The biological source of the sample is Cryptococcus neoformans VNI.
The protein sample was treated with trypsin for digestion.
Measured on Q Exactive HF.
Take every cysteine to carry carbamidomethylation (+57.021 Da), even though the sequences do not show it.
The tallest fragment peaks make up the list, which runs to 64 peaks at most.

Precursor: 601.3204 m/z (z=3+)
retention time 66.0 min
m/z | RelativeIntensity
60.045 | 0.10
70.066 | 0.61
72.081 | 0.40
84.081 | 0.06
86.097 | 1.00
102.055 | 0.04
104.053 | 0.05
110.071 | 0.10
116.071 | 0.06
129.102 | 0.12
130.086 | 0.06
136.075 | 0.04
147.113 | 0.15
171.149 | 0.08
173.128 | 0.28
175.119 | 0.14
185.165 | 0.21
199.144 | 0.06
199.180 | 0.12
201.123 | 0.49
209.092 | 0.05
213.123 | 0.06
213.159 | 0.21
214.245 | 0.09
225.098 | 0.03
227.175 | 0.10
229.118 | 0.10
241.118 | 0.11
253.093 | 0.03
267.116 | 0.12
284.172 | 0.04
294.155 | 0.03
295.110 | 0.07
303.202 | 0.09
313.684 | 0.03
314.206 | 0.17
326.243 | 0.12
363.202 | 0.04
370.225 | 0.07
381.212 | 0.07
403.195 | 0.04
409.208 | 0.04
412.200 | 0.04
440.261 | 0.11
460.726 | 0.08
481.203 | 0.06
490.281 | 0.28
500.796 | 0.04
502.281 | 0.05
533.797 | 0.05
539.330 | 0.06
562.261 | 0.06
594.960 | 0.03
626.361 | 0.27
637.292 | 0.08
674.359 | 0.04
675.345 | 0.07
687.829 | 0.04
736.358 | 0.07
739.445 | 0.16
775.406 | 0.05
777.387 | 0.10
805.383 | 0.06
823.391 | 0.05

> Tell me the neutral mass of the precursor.
With 1.00728 as the proton mass, (m/z − 1.00728) × 3 = 1800.939 Da.

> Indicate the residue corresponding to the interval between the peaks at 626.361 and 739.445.
The residue mass of leucine or isoleucine (L/I) is 113.084, which matches the gap of 113.084.

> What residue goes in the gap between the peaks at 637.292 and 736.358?
The distance between the peaks is 99.066, which fits the residue mass of valine (V), 99.068.

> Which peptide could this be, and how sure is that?
- DIDHGVVSPE[+14.0157]LSVHGVK (highly likely)

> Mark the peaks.
60.045 (imm. S); 70.066 (imm. P); 72.081 (imm. V); 84.081 (imm. K-17); 86.097 (imm. L/I); 110.071 (imm. H); 129.102 (y1-18); 130.086 (y1-17); 147.113 (y1); 171.149 (internal-VV-28); 199.144 (internal-VV); 201.123 (a2); 213.123 (internal-PE[+14.0157]-28); 225.098 (internal-DH-28); 229.118 (b2); 241.118 (internal-PE[+14.0157]); 253.093 (internal-DH); 294.155 (internal-HGV); 303.202 (y3); 313.684 (y6(2+)); 370.225 (y7(2+)); 403.195 (b8-18(2+)); 412.200 (b8(2+)); 440.261 (y4); 460.726 (b9(2+)); 481.203 (b4); 490.281 (y9(2+)); 533.797 (y10(2+)); 539.330 (y5); 626.361 (y6); 637.292 (b6); 736.358 (b7); 739.445 (y7); 805.383 (b8-18); 823.391 (b8)

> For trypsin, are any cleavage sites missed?
None were missed.